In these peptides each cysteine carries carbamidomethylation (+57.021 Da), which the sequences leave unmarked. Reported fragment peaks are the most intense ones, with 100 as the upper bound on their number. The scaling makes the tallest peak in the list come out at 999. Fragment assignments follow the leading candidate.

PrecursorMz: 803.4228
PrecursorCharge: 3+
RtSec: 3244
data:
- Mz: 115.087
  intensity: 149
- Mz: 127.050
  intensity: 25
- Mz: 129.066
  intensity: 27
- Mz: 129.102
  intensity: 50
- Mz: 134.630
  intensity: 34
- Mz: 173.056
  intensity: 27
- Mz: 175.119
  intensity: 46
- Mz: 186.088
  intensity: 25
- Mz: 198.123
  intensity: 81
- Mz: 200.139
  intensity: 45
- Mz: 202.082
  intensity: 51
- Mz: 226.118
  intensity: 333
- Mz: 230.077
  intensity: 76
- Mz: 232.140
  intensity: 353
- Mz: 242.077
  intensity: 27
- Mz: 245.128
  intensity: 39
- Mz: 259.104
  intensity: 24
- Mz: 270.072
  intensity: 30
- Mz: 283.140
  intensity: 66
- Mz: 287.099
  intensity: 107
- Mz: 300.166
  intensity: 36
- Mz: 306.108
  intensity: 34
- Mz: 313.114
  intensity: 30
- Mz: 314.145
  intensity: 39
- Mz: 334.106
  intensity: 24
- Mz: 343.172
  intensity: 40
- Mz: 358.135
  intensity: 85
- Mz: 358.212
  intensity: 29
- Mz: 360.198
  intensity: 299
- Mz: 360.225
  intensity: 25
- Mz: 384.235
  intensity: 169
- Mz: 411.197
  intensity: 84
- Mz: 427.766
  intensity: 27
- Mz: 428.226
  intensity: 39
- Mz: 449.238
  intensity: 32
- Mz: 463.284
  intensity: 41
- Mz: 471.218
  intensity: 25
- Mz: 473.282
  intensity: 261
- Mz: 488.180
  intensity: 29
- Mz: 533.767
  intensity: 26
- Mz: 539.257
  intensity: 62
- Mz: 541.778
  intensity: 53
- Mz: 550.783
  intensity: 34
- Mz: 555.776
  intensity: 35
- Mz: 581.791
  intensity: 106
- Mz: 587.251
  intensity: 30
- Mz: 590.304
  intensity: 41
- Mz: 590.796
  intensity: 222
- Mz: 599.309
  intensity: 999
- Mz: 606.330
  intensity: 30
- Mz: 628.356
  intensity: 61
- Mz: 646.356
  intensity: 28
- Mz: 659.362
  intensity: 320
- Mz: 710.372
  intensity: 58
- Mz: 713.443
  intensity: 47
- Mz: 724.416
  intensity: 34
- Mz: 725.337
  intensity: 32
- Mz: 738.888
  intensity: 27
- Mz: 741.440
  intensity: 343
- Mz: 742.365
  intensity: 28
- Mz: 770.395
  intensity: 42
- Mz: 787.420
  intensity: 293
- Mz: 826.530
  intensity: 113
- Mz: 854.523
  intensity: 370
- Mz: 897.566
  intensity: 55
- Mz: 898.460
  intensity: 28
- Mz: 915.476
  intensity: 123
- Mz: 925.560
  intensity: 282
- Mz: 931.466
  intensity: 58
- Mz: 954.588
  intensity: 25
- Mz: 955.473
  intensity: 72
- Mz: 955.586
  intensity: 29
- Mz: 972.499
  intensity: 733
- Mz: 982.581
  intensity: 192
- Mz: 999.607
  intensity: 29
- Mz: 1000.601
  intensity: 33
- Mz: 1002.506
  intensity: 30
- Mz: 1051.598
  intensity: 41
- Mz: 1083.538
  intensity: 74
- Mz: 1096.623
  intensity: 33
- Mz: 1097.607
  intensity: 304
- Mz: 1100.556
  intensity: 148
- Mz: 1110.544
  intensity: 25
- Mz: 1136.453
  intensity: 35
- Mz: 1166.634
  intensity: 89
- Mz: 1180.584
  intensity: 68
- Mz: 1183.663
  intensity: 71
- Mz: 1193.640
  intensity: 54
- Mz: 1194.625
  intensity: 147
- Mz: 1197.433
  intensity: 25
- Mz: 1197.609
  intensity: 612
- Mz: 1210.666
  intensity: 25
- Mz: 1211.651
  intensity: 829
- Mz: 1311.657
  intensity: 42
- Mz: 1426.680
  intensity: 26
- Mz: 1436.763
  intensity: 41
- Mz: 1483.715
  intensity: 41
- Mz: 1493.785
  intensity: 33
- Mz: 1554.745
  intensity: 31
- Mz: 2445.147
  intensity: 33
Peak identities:
ion	m/z
y1 +R	175.12
y2 +G	232.14
y3 +Q	360.20
y4 +L	473.28
y5 +W	659.36
y6 +Q	787.42
y7 +Q	915.48
y8 +G	972.50
y9 +Q	1100.56
y9 2+	550.78
y10 +P	1197.61
y10 2+	599.31
y11 +N	1311.66
y12 +N[Deamidated]	1426.68
y13 +G	1483.72
y14 +A	1554.75
b3 +NLR	384.24
b5 +PF	628.36
b6 +L	741.44
b7 +L	854.52
b7 2+	427.77
b8 +A	925.56
b8 2+	463.28
b9 +G	982.58
b10 +N[Deamidated]	1097.61
b11 +N	1211.65
b11 2+	606.33
b13 +PQ	1436.76
b14 +G	1493.79
y3-NH3	343.17
y6-NH3	770.40
y7-NH3	898.46
y8-NH3	955.47
y9-NH3	1083.54
y10-NH3	1180.58
y10-NH3 2+	590.80
b6-NH3	724.42
b11-H2O	1193.64
b11-NH3	1194.63
b13-NH3 2+	710.37
b14-NH3 2+	738.89
a2	200.14
a6	713.44
a7	826.53
a8	897.57
a9	954.59
a11	1183.66
int(AG)	129.07
int(GN[Deamidated])	173.06
int(QG)	186.09
int(PQ-CO)	198.12
int(N[Deamidated]N-CO)	202.08
int(PQ)	226.12
int(N[Deamidated]N)	230.08
int(PF)	245.13
int(PQG)	283.14
int(GN[Deamidated]N)	287.10
int(QGQ)	314.15
int(AGN[Deamidated]N)	358.14
int(PFL)	358.21
int(PQGQ)	411.20
int(QWL)	428.23
int(PQGQQ)	539.26
int(PQGQQW)	725.34
a9 isotope	955.59
Plausible peptides:
- NLRPFLLAGN[Deamidated]NPQGQQWLQGR, probability 0.50
- NLRPFLIAGN[Deamidated]NPQGQQWLQGR, probability 0.50

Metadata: Experimental condition: organism: Brassica napus; material: rapeseed protein isolate; extract: alkaline extraction, acid precipitation, soluble at pH 7.2, ultrafiltration 3 kDa. Proteins were proteolysed with trypsin. Mass spectrometer: Orbitrap Exploris 480. Fragmentation method: HCD.